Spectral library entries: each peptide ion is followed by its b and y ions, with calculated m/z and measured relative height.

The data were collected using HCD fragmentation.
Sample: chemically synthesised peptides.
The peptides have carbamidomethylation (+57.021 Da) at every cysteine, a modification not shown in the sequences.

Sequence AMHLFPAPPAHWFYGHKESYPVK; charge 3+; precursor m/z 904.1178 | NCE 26
    '147.113': 4 "y1"
    '340.144': 34 "b3"
    '343.234': 9 "y3"
    '453.228': 33 "b4"
    '600.296': 44 "b5"
    '678.837': 4 "b12²⁺"
    '770.883': 4 "y12²⁺"
    '971.984': 37 "y16²⁺"
    '987.526': 3 "y8"
    '1056.029': 100 "y18²⁺"
    '1129.563': 65 "y19²⁺"
    '1184.560': 5 "b20²⁺"
    '1186.105': 15 "y20²⁺"
    '1207.611': 5 "y10"
    '1282.620': 14 "b22²⁺"
    '1354.679': 8 "y11"

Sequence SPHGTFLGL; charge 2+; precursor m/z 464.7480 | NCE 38
    '132.102': 100 "y1"
    '185.092': 3 "b2"
    '189.123': 72 "y2"
    '302.207': 1 "y3"
    '322.151': 14 "b3"
    '379.172': 8 "b4"
    '480.220': 13 "b5"
    '627.289': 17 "b6"
    '740.373': 3 "b7"
    '797.394': 3 "b8"

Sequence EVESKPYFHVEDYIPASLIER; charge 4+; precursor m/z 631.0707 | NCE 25
    '175.119': 2 "y1"
    '209.126': 1 "y3²⁺"
    '229.118': 2 "b2"
    '265.668': 1 "y4²⁺"
    '304.162': 4 "y2"
    '309.184': 2 "y5²⁺"
    '358.161': 2 "b3"
    '393.229': 100 "y7²⁺"
    '417.246': 14 "y3"
    '445.193': 1 "b4"
    '449.771': 1 "y8²⁺"
    '487.561': 1 "b12³⁺"
    '530.330': 6 "y4"
    '541.916': 1 "b13³⁺"
    '559.269': 1 "b9²⁺"
    '573.288': 1 "b5"
    '579.610': 1 "b14³⁺"
    '608.803': 2 "b10²⁺"
    '611.961': 1 "b15³⁺"
    '617.362': 25 "y5"
    '664.651': 1 "b17³⁺"
    '673.325': 2 "b11²⁺"
    '688.399': 12 "y6"
    '730.838': 26 "b12²⁺"
    '765.055': 1 "y19³⁺"
    '785.452': 58 "y7"
    '812.370': 83 "b13²⁺"
    '833.404': 1 "b7"
    '868.912': 40 "b14²⁺"
    '917.438': 1 "b15²⁺"
    '952.957': 2 "b16²⁺"
    '980.472': 1 "b8"
    '996.473': 1 "b17²⁺"
    '1053.015': 1 "b18²⁺"
    '1117.531': 1 "b9"
    '1216.600': 1 "b10"
    '1345.642': 1 "b11"
    '1460.669': 1 "b12"
    '1623.733': 1 "b13"
    '1736.817': 1 "b14"

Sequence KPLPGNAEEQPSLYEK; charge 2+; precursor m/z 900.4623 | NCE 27
    '147.113': 11 "y1"
    '226.155': 13 "b2"
    '276.155': 21 "y2"
    '339.239': 72 "b3"
    '439.219': 32 "y3"
    '493.313': 2 "b5"
    '532.772': 3 "b10²⁺"
    '552.303': 9 "y4"
    '607.356': 2 "b6"
    '624.815': 6 "b12²⁺"
    '639.335': 4 "y5"
    '678.393': 5 "b7"
    '681.357': 9 "b13²⁺"
    '731.346': 54 "y13²⁺"
    '736.388': 40 "y6"
    '762.888': 11 "b14²⁺"
    '787.888': 33 "y14²⁺"
    '807.436': 7 "b8"
    '827.410': 10 "b15²⁺"
    '836.415': 35 "y15²⁺"
    '864.446': 10 "y7"
    '936.479': 12 "b9"
    '993.489': 7 "y8"
    '1064.537': 39 "b10"
    '1122.531': 4 "y9"
    '1193.568': 5 "y10"
    '1248.622': 9 "b12"
    '1307.611': 3 "y11"
    '1361.706': 26 "b13"
    '1364.633': 6 "y12"
    '1461.686': 100 "y13"
    '1524.769': 18 "b14"
    '1574.770': 15 "y14"
    '1653.812': 13 "b15"
    '1671.822': 8 "y15"

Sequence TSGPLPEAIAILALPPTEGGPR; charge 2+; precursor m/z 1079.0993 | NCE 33
    '246.108': 1 "b3"
    '272.172': 1 "y2"
    '329.193': 1 "y3"
    '343.161': 2 "b4"
    '386.215': 10 "y4"
    '456.245': 5 "b5"
    '515.257': 1 "y5"
    '553.298': 1 "b6"
    '682.341': 3 "b7"
    '713.358': 4 "y7"
    '753.378': 5 "b8"
    '810.410': 100 "y8"
    '866.462': 5 "b9"
    '923.495': 22 "y9"
    '937.499': 5 "b10"
    '994.532': 32 "y10"
    '1050.583': 4 "b11"
    '1107.616': 29 "y11"
    '1163.667': 2 "b12"
    '1220.700': 16 "y12"
    '1234.704': 2 "b13"
    '1291.737': 31 "y13"
    '1404.821': 13 "y14"
    '1475.858': 7 "y15"
    '1604.901': 3 "y16"
    '1701.953': 18 "y17"

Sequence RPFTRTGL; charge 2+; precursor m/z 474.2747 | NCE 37
    '132.102': 18 "y1"
    '189.123': 16 "y2"
    '254.161': 10 "b2"
    '290.171': 6 "y3"
    '329.693': 13 "b5²⁺"
    '396.224': 21 "y7²⁺"
    '401.230': 9 "b3"
    '408.727': 15 "b7²⁺"
    '446.272': 5 "y4"
    '502.277': 16 "b4"
    '547.320': 19 "y5"
    '694.388': 31 "y6"
    '791.441': 100 "y7"

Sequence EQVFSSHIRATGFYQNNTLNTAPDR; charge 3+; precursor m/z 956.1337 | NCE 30
    '175.119': 56 "y1"
    '258.108': 100 "b2"
    '357.177': 34 "b3"
    '387.199': 50 "y3"
    '458.236': 30 "y4"
    '559.283': 13 "y5"
    '673.326': 51 "y6"
    '730.868': 17 "b13²⁺"
    '786.410': 37 "y7"
    '812.399': 15 "b14²⁺"
    '815.368': 26 "b7"
    '876.429': 18 "b15²⁺"
    '887.458': 30 "y8"
    '928.452': 20 "b8"
    '969.974': 15 "y17²⁺"
    '1001.501': 21 "y9"
    '1040.995': 13 "b18²⁺"
    '1095.046': 19 "y19²⁺"
    '1115.544': 31 "y10"
    '1138.562': 45 "y20²⁺"
    '1182.078': 60 "y21²⁺"
    '1243.603': 24 "y11"
    '1255.612': 96 "y22²⁺"
    '1305.146': 56 "y23²⁺"
    '1406.666': 13 "y12"

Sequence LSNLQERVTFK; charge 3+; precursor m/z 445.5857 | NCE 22
    '147.113': 1 "y1"
    '201.123': 9 "b2"
    '294.181': 1 "y2"
    '315.166': 1 "b3"
    '325.703': 1 "y5²⁺"
    '390.224': 1 "y6²⁺"
    '395.229': 1 "y3"
    '428.250': 1 "b4"
    '454.253': 5 "y7²⁺"
    '510.795': 7 "y8²⁺"
    '521.288': 1 "b9²⁺"
    '567.817': 58 "y9²⁺"
    '594.822': 1 "b10²⁺"
    '611.333': 100 "y10²⁺"
    '650.398': 1 "y5"
    '779.441': 1 "y6"
    '841.453': 1 "b7"
    '907.500': 1 "y7"
    '1020.584': 1 "y8"

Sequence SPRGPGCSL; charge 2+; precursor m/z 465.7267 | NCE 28
    '132.102': 55 "y1"
    '185.092': 3 "b2"
    '219.134': 87 "y2"
    '276.648': 5 "b6²⁺"
    '341.193': 12 "b3"
    '356.663': 33 "b7²⁺"
    '373.684': 4 "y7²⁺"
    '379.165': 7 "y3"
    '398.215': 8 "b4"
    '400.179': 29 "b8²⁺"
    '422.211': 17 "y8²⁺"
    '495.267': 4 "b5"
    '533.239': 6 "y5"
    '552.289': 42 "b6"
    '590.260': 10 "y6"
    '712.320': 100 "b7"
    '746.361': 15 "y7"
    '799.352': 62 "b8"
    '843.414': 4 "y8"

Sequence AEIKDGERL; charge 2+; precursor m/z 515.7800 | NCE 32
    '132.102': 1 "y1"
    '201.087': 51 "b2"
    '288.203': 6 "y2"
    '314.171': 4 "b3"
    '359.198': 41 "y6²⁺"
    '415.740': 43 "y7²⁺"
    '417.246': 1 "y3"
    '450.233': 4 "b8²⁺"
    '474.267': 50 "y4"
    '480.261': 7 "y8²⁺"
    '557.293': 4 "b5"
    '589.294': 100 "y5"
    '717.389': 90 "y6"
    '830.473': 39 "y7"
    '959.516': 2 "y8"

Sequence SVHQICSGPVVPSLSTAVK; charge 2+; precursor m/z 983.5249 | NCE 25
    '147.113': 5 "y1"
    '324.167': 21 "b3"
    '452.225': 38 "b4"
    '505.298': 7 "y5"
    '565.309': 50 "b5"
    '725.340': 21 "b6"
    '802.467': 100 "y8"
    '812.372': 8 "b7"
    '869.393': 20 "b8"
    '890.475': 85 "y17²⁺"
    '901.535': 7 "y9"
    '910.472': 7 "b18²⁺"
    '1065.515': 10 "b10"
    '1097.656': 25 "y11"
    '1154.678': 25 "y12"
    '1164.583': 87 "b11"
    '1241.710': 29 "y13"
    '1401.741': 57 "y14"
    '1514.825': 37 "y15"
    '1642.883': 18 "y16"